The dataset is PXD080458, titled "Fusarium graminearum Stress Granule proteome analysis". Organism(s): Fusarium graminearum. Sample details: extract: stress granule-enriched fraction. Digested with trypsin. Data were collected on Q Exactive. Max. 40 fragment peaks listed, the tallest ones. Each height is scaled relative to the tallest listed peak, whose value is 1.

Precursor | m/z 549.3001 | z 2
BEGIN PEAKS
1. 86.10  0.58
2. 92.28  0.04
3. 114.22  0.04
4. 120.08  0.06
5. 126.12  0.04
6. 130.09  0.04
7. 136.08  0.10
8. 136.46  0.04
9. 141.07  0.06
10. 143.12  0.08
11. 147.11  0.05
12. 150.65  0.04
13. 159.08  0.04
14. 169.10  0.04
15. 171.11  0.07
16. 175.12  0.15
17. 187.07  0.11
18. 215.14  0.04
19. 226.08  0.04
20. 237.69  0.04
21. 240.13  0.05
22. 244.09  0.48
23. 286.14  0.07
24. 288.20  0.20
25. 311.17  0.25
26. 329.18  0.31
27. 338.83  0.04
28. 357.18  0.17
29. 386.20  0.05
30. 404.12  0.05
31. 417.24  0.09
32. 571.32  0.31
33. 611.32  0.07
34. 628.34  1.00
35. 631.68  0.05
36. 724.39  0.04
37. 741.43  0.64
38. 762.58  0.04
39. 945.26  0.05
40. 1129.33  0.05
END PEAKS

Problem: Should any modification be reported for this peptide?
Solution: No, none to report.

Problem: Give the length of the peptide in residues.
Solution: 11 amino acid residues.

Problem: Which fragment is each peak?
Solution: 175.12 [y1 +R] | 288.20 [y2 +L] | 571.32 [y5 +PGE] | 628.34 [y6 +G] | 741.43 [y7 +I] | 187.07 [b2 +AD] | 244.09 [b3 +G] | 357.18 [b4 +L] | 611.32 [y6-NH3] | 226.08 [b3-H2O] | 159.08 [a2] | 329.18 [a4] | 143.12 [internal-GL-CO] | 171.11 [internal-GL] | 286.14 [internal-DGL] | 86.10 [L/I immonium]

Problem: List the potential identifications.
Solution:
1. ADGLIGPGELR (high)

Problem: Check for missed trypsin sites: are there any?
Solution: None present.

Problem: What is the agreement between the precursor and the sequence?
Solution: The theoretical value, m/z 549.3011, yields a relative error of -1.8 ppm.

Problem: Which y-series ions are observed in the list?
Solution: y1, y2, y5, y6 and y7.